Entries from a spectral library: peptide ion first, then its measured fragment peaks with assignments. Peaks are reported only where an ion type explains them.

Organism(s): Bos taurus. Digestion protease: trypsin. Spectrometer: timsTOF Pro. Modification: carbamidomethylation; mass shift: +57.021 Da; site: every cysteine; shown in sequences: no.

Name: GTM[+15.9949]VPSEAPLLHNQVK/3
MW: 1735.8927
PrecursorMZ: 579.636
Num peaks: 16
288.099 99 b3-H2O
288.118 47 internal-SEA
306.109 90 b3
385.168 47 internal-PSEA
488.284 102 y4
573.629 62 precursor-H2O^3+
625.317 40 b12^2+
625.340 47 y5
657.856 48 y12-H2O^2+
666.864 444 y12^2+
716.396 47 y13^2+
738.419 38 y6
851.503 38 y7
948.557 216 y8
1019.582 131 y9
1332.721 999 y12
Estimated probability: 99%

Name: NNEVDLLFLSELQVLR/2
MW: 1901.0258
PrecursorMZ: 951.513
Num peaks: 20
358.135 387 b3
387.270 64 y3
440.172 211 b4-NH3
457.203 298 b4
515.327 72 y4
555.204 107 b5-NH3
572.231 133 b5
628.407 260 y5
668.283 104 b6-NH3
685.315 340 b6
757.449 146 y6
770.403 155 a7
781.367 285 b7-NH3
798.393 421 b7
844.485 999 y7
957.568 753 y8
1058.538 173 b9
1104.634 887 y9
1217.721 401 y10
1330.795 153 y11
Estimated probability: 99%